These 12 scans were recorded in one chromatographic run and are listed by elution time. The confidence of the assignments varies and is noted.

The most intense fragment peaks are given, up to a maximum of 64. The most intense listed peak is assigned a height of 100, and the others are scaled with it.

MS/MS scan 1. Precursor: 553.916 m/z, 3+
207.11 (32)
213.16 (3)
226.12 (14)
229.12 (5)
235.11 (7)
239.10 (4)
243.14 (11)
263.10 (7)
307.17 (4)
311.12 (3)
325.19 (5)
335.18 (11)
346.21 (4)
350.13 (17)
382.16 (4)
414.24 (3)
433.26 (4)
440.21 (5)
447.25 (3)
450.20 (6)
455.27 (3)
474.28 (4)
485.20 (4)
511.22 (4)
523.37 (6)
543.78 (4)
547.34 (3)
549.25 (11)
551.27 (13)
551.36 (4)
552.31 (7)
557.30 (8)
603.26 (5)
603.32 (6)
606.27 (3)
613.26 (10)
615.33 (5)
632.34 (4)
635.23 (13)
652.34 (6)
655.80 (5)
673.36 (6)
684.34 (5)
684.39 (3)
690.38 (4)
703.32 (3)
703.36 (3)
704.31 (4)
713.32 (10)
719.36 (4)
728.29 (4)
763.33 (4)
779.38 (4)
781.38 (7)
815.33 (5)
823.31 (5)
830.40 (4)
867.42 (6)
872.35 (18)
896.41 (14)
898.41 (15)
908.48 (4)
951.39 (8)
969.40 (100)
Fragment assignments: 335.18 = y3; 450.20 = y4; 613.26 = y5; 728.29 = y6; 815.33 = y7; 872.35 = y8; 969.40 = y9; 485.20 = y9²⁺; 549.25 = y10²⁺; 606.27 = y11²⁺; 655.80 = y12²⁺; 713.32 = y13²⁺; 235.11 = b2; 350.13 = b3; 951.39 = y9-H2O; 704.31 = y13-H2O²⁺; 207.11 = a2; 243.14 = int. NK; 263.10 = int. FD; 635.23 = int. PGSDYD
Plausible peptides:
1) SFDVNKPGSDYDGMK (99%)

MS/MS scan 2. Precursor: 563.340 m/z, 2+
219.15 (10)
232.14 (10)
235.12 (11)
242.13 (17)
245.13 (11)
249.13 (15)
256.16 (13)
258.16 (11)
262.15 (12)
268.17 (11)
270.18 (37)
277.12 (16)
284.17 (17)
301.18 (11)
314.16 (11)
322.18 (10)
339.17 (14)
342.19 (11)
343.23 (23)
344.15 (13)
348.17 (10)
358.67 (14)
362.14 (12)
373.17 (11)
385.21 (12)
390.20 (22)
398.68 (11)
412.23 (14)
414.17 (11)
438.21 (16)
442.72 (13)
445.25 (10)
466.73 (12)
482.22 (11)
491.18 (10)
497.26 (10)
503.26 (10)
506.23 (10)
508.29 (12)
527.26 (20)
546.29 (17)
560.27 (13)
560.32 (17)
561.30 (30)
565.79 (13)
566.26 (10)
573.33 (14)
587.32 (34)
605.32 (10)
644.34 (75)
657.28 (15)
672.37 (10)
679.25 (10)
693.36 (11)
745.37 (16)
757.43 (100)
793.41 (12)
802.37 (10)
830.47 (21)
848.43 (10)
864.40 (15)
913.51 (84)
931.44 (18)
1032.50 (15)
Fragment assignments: 232.14 = y2; 587.32 = y6; 644.34 = y7; 757.43 = y8; 913.51 = y10; 270.18 = b3; 314.16 = y7-NH3²⁺; 256.16 = int. VGV
Plausible peptides:
1) IVGVLGGGQLGR (99%)

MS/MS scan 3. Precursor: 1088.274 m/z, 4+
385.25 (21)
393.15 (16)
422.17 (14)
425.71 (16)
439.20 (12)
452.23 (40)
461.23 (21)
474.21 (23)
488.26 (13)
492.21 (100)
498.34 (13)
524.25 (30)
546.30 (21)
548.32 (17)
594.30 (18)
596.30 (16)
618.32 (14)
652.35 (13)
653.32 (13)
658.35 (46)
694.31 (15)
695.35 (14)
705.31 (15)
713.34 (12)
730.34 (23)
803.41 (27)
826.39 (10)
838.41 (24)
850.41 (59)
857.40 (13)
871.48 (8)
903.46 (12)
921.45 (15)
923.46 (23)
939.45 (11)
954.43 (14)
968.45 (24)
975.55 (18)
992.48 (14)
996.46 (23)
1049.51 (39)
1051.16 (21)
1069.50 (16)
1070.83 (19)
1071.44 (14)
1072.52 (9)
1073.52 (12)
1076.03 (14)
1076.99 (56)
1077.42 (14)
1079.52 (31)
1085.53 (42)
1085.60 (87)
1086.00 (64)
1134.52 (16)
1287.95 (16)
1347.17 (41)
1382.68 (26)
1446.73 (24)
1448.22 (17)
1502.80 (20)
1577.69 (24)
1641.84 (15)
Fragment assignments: 452.23 = y4; 594.30 = y6; 850.41 = y8; 425.71 = y8²⁺; 921.45 = y9; 461.23 = y9²⁺; 1049.51 = y10; 653.32 = y12²⁺; 1347.17 = y23²⁺; 1382.68 = y24²⁺; 1446.73 = y25²⁺; 1641.84 = y28²⁺; 492.21 = b5; 474.21 = b5-H2O
Plausible peptides:
1) TM[Oxidation]SGVPTNTYYNLQAQQQLQLQHQQQQQQAQQAAGGYR (90%)

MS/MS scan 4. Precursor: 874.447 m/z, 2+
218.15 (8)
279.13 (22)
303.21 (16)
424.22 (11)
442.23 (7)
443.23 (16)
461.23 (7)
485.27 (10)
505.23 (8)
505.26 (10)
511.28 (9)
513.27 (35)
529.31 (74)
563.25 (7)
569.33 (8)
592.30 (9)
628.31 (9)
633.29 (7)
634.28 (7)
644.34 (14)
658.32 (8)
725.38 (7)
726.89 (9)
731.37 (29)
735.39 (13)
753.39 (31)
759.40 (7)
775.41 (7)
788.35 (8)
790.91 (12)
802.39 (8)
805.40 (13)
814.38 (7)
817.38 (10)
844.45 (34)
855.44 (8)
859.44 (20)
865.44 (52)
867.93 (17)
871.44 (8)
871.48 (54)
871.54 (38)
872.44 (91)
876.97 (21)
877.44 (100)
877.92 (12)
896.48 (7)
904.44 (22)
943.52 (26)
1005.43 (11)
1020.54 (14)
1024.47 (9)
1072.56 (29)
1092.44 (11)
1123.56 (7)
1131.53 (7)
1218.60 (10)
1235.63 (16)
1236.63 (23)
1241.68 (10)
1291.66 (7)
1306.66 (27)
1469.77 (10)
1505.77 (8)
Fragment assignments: 303.21 = y2; 529.31 = y4; 644.34 = y5; 731.37 = y6; 844.45 = y7; 943.52 = y8; 1072.56 = y9; 1235.63 = y10; 1306.66 = y11; 1505.77 = y13; 753.39 = y13²⁺; 442.23 = b4; 513.27 = b5; 904.44 = b8; 1218.60 = y10-NH3; 424.22 = b4-H2O; 658.32 = b6-H2O; 788.35 = b7-NH3; 865.44 = p-H2O²⁺; 1236.63 = y10 isotope
Plausible peptides:
1) ELAQAYEVLSDPEKR (99%)

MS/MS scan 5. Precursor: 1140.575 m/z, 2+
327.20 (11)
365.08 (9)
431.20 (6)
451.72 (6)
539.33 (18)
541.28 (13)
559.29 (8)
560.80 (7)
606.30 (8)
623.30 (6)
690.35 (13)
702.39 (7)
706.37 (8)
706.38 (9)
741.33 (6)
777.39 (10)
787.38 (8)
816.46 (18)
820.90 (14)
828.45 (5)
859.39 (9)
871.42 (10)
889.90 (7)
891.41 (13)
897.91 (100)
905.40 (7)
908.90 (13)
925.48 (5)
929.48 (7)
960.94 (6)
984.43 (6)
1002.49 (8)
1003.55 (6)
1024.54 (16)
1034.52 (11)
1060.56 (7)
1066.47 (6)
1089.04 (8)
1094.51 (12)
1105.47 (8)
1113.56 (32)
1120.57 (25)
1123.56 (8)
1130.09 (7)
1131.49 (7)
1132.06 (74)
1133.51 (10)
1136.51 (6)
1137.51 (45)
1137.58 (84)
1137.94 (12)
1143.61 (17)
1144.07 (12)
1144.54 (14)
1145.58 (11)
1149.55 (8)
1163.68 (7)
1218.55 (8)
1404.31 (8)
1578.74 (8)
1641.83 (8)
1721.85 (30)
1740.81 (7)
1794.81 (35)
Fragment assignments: 539.33 = y5; 702.39 = y6; 1721.85 = y15; 925.48 = y16²⁺; 1024.54 = y18²⁺; 431.20 = b4; 559.29 = b5; 787.38 = b7; 1578.74 = b14; 871.42 = b15²⁺; 1149.55 = y10-NH3; 541.28 = b5-H2O; 1132.06 = p-NH3²⁺; 327.20 = int. PTK
Plausible peptides:
1) MTPTKPMVVETFSEYPPLGR (90%)

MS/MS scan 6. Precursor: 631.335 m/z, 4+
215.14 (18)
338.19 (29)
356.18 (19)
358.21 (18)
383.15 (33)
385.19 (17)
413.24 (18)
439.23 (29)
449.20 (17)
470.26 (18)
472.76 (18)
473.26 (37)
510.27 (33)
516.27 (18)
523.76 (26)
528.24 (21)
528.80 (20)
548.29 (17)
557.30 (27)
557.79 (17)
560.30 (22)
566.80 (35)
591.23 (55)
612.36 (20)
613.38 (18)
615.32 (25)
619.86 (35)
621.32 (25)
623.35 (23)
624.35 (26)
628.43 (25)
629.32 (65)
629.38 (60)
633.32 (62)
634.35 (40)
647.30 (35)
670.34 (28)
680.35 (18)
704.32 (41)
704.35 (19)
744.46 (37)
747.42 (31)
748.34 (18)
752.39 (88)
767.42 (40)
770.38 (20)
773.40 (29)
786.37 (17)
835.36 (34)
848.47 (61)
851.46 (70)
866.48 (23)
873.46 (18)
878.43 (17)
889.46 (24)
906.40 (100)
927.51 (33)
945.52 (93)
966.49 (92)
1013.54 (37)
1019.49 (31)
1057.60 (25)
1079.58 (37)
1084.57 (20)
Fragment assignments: 747.42 = y7; 848.47 = y8; 945.52 = y9; 473.26 = y9²⁺; 647.30 = b6; 680.35 = b13²⁺; 560.30 = y5-NH3; 927.51 = y9-H2O; 621.32 = b12-NH3²⁺
Plausible peptides:
1) VETGM[Oxidation]IKPGMVVTFAPTGLTTEVK (45%)
2) VETGMIKPGM[Oxidation]VVTFAPTGLTTEVK (15%)
3) something else (40%)
Positional isomers that this scan does not fully resolve.

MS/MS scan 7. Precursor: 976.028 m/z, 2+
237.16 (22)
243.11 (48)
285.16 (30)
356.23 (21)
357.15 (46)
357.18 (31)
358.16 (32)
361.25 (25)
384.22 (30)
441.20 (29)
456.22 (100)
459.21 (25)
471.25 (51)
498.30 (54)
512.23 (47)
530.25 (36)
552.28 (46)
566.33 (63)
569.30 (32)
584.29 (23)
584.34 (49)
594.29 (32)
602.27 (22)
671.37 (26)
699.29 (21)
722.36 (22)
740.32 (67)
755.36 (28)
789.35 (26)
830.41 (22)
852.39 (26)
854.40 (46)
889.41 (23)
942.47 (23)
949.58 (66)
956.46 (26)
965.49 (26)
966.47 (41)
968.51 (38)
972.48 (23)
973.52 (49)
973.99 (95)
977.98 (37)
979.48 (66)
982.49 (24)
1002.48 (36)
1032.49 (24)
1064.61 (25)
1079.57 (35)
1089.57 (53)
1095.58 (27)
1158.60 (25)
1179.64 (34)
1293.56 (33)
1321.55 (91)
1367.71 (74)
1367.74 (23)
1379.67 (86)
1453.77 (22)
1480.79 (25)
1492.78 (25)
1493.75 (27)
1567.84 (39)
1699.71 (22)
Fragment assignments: 361.25 = y3; 498.30 = y4; 949.58 = y8; 1064.61 = y9; 1179.64 = y10; 1367.71 = y12; 1480.79 = y13; 1567.84 = y14; 285.16 = b3; 384.22 = b4; 471.25 = b5; 584.34 = b6; 671.37 = b7; 1002.48 = b10; 1453.77 = b14; 566.33 = b6-H2O; 356.23 = a4; 441.20 = int. DDPL
Plausible peptides:
1) GLNVSLSTDDPLQIHLTK (99%)

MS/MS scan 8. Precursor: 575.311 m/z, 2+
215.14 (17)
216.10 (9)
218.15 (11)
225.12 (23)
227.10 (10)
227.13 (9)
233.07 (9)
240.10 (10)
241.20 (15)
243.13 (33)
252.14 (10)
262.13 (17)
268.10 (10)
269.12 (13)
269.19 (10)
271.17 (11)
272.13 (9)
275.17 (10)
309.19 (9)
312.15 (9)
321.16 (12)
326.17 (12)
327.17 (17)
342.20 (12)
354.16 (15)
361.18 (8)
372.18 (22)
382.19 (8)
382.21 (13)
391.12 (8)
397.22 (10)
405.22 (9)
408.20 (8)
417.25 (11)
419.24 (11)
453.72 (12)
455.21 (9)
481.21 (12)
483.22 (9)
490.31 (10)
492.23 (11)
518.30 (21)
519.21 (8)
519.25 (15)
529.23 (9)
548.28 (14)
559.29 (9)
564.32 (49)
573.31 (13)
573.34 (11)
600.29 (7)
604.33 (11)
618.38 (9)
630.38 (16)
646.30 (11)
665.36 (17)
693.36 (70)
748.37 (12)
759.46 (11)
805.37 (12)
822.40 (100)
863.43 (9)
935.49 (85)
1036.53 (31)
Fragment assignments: 564.32 = y4; 693.36 = y5; 822.40 = y6; 935.49 = y7; 1036.53 = y8; 215.14 = b2; 805.37 = y6-NH3; 372.18 = int. LEE
Plausible peptides:
1) LTLEEFLER (99%)

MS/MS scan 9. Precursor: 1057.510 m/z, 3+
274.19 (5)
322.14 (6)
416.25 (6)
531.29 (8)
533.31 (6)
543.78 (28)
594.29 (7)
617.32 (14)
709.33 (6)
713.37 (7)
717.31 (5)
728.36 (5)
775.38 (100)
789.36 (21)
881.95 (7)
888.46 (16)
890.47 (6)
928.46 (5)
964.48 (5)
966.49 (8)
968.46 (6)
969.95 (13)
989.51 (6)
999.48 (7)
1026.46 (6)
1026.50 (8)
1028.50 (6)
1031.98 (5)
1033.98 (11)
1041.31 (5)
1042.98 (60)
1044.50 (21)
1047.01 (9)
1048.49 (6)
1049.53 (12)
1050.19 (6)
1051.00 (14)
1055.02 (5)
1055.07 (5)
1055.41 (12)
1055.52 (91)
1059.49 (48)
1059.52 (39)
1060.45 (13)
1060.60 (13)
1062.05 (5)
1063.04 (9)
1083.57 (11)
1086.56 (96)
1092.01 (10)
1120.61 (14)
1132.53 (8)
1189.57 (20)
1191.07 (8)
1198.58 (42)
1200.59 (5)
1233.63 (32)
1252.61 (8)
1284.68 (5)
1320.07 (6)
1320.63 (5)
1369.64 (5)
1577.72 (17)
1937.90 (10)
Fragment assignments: 416.25 = y3; 531.29 = y4; 775.38 = y6; 888.46 = y7; 989.51 = y8; 1086.56 = y9; 543.78 = y9²⁺; 1233.63 = y10; 617.32 = y10²⁺; 968.46 = y16²⁺; 1189.57 = y20²⁺; 1028.50 = y26³⁺; 322.14 = b3; 1120.61 = b10; 1937.90 = b17; 1042.98 = b18²⁺; 1198.58 = b21²⁺; 1320.63 = b23²⁺; 1033.98 = b18-H2O²⁺; 1369.64 = b24-NH3²⁺
Plausible peptides:
1) SAYFPVKDVIDGDLC[Carbamidomethyl]EQFPTLPM[Oxidation]DLQR (90%)

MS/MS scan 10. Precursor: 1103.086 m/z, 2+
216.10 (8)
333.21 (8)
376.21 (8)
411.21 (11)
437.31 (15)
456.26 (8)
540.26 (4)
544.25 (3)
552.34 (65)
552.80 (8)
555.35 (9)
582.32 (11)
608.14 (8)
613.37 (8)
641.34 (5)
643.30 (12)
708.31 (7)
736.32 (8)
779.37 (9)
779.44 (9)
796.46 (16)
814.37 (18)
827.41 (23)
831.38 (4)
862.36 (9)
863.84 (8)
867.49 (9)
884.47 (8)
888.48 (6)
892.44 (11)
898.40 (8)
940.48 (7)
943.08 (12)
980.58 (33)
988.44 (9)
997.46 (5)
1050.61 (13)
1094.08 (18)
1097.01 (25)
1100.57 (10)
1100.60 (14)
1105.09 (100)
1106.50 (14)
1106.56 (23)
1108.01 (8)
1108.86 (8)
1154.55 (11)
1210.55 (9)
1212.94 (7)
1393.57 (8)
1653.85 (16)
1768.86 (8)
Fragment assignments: 333.21 = y3; 1154.55 = y11; 1653.85 = y16; 827.41 = y16²⁺; 1768.86 = y17; 437.31 = b4; 552.34 = b5; 796.46 = b7; 867.49 = b8; 980.58 = b9; 1094.08 = p-H2O²⁺
Plausible peptides:
1) IPLLDPFAIATTTEQSSSSVK (90%)

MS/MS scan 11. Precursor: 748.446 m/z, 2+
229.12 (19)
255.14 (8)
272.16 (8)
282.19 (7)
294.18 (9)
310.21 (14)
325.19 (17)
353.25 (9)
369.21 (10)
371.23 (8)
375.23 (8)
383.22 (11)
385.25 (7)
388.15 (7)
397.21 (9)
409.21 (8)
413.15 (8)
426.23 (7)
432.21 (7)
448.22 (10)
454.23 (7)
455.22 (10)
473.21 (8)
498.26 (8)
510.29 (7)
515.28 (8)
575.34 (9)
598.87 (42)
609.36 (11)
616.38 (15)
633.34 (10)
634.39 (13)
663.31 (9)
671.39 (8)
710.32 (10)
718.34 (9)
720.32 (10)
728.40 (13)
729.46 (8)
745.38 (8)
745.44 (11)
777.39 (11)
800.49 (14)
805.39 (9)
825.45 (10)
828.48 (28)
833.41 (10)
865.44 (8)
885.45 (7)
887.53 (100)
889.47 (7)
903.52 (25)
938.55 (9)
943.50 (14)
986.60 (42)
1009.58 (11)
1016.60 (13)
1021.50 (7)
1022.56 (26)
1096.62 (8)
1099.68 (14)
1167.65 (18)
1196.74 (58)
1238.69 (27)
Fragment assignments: 375.23 = y3; 616.38 = y5; 729.46 = y6; 800.49 = y7; 887.53 = y8; 986.60 = y9; 1099.68 = y10; 1196.74 = y11; 598.87 = y11²⁺; 634.39 = y12²⁺; 229.12 = b2; 397.21 = b4; 510.29 = b5; 609.36 = b6; 272.16 = a3; 369.21 = a4; 310.21 = int. PLV; 371.23 = int. LVSA
Plausible peptides:
1) VEAPLVSAIQLLSR (99%)

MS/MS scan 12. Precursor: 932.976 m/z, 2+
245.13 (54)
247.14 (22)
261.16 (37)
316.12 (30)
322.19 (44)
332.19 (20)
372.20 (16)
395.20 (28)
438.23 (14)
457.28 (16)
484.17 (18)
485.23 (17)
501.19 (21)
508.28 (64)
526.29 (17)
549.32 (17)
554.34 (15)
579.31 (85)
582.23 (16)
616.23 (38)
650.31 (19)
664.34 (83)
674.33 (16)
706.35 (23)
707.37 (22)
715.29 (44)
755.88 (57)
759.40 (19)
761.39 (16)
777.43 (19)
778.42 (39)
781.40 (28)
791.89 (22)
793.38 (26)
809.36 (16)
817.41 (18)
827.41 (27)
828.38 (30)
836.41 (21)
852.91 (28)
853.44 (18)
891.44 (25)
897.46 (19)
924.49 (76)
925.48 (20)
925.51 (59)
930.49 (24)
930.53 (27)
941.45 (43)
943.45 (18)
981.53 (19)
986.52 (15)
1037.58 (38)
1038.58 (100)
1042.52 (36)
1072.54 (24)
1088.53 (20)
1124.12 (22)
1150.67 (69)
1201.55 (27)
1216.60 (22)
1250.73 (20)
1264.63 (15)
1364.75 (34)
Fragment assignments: 322.19 = y2; 549.32 = y4; 664.34 = y5; 777.43 = y6; 924.49 = y7; 1037.58 = y8; 1150.67 = y9; 1364.75 = y11; 316.12 = b3; 501.19 = b5; 616.23 = b6; 715.29 = b7; 828.38 = b8; 941.45 = b9; 1088.53 = b10; 759.40 = y6-H2O; 484.17 = b5-NH3
Plausible peptides:
1) DAEGQDVLLFIDNIFR (99%)

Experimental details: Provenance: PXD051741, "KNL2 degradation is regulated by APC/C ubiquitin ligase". The sample derives from Arabidopsis thaliana. Conditions of this sample: extract: IgG bead affinity purification, in-gel tryptic digest. Peptides were generated by digestion with trypsin. Acquisition instrument: maXis.